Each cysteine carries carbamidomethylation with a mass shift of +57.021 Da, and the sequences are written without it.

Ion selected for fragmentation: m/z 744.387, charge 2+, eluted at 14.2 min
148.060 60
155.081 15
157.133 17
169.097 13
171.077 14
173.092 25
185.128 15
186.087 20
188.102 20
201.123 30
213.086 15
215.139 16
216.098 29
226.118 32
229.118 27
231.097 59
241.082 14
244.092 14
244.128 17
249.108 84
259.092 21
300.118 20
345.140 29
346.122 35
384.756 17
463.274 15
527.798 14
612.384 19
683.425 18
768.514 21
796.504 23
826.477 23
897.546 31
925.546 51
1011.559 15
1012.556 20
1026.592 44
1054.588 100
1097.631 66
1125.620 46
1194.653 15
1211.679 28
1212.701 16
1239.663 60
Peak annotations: y1 +E = 148.060; y2 +T = 249.108; b2 +LD = 229.118; b5 +KVR = 612.384; b6 +A = 683.425; b7 +L = 796.504; b8 +E = 925.546; b8²⁺ = 463.274; b9 +E = 1054.588; b9²⁺ = 527.798; b10 +A = 1125.620; b11 +N = 1239.663; y2-H2O = 231.097; y3-H2O = 345.140; y3-NH3 = 346.122; a2 = 201.123; a8 = 897.546; a9 = 1026.592; a10 = 1097.631; a11 = 1211.679; int(AL-CO) = 157.133; int(AL) = 185.128; int(AN) = 186.087; int(NT-CO) = 188.102; int(NT) = 216.098; int(EE-H2O) = 241.082; int(DK) = 244.128; int(EE) = 259.092
Best match: LDKVRALEEANTE [99%]
PTMs: none
Monoisotopic mass: 1486.7627 Da
Matched intensity: 77%
Backbone bonds with an ion: 9 of 12
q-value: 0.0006
Protein: Keratin, type I cytoskeletal 17 (KRT17, Q04695)
Precursor neutral mass: 1486.759 Da
Residues the ladder does not order: L1-D2, K3-R5

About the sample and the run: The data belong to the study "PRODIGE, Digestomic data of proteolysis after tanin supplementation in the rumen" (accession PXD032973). This sample is of Medicago x varia origin. Peptides from in vitro digestion extracted as in published meat-digestion protocol; identification by high-resolution LC-MS/MS (LTQ Orbitrap Velos, Q Exactive HF), label-free quantitation of peptidomic and proteomic data. Which protease was used? None; the peptides were measured undigested.